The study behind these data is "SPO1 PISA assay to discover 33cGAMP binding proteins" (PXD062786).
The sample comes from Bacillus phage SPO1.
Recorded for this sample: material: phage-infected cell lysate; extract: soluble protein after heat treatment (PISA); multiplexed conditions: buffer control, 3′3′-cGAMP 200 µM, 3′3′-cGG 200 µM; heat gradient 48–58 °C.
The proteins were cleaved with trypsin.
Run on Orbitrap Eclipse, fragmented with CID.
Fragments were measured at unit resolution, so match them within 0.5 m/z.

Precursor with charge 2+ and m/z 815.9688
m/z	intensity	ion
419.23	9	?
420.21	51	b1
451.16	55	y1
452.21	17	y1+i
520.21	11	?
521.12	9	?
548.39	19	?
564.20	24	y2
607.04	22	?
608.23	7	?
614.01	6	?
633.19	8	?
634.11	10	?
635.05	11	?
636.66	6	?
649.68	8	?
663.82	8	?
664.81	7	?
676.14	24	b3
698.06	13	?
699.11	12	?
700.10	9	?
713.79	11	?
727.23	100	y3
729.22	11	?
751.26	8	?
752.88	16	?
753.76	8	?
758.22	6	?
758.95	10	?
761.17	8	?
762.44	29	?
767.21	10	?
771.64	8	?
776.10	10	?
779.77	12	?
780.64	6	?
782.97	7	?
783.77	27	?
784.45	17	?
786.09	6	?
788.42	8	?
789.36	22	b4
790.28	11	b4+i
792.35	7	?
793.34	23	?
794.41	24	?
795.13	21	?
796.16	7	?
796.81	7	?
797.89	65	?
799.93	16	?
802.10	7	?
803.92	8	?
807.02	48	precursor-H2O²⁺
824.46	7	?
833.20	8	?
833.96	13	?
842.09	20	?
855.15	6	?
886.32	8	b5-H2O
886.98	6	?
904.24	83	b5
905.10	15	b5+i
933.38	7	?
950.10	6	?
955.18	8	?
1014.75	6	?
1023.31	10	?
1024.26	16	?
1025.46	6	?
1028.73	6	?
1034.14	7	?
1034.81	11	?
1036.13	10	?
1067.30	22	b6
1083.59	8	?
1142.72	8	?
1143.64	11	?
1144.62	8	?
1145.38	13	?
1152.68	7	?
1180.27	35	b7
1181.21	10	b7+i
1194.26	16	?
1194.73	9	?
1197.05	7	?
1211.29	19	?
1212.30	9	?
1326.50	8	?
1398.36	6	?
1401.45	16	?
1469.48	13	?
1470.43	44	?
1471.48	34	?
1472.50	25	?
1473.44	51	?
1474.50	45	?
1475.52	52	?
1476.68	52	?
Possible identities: {"(+304.21)-DQQIDYLK(+304.21)": "99%"}
Calculated mass: 1629.9223 Da
Error: +0.4 ppm
Backbone bonds with an ion: 6 of 7
Stretches of unproven order: none